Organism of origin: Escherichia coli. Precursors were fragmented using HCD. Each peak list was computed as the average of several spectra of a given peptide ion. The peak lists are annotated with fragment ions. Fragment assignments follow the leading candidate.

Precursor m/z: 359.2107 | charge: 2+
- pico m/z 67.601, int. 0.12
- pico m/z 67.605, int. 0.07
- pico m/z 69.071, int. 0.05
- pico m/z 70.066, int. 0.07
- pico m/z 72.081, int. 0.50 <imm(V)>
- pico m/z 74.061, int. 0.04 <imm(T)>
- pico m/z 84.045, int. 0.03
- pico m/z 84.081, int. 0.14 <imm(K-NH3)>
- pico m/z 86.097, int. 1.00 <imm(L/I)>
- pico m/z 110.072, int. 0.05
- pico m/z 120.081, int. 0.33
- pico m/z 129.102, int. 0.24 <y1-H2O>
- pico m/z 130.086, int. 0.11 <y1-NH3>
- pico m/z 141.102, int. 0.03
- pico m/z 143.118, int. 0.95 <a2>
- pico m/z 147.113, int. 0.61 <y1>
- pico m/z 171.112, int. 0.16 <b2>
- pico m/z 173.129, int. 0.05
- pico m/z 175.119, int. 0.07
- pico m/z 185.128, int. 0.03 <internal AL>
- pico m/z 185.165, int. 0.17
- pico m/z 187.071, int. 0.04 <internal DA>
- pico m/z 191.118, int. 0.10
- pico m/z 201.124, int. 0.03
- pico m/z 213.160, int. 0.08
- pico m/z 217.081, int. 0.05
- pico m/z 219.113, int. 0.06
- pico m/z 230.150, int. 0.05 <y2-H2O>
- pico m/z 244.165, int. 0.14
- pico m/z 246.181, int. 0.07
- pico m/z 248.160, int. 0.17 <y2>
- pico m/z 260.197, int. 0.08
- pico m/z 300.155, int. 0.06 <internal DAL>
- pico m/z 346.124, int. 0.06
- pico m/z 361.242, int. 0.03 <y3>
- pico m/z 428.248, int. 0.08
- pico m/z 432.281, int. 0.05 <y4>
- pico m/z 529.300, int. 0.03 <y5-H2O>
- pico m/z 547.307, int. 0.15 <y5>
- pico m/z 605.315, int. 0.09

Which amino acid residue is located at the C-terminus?
That is lysine (K).

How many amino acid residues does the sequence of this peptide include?
7 residues.

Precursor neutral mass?
716.407 Da. Working: subtract the proton mass 1.00728 from the m/z, then multiply by 2.

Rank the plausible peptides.
  AVDALTK 99%

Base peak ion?
The peak at m/z 86.097 is the ion imm(L/I), which here means the immonium ion of leucine or isoleucine.

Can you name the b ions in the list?
b2.

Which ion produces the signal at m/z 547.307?
m/z 547.307 is labelled y5, which refers to the last 5 residues (DALTK), charge 1+.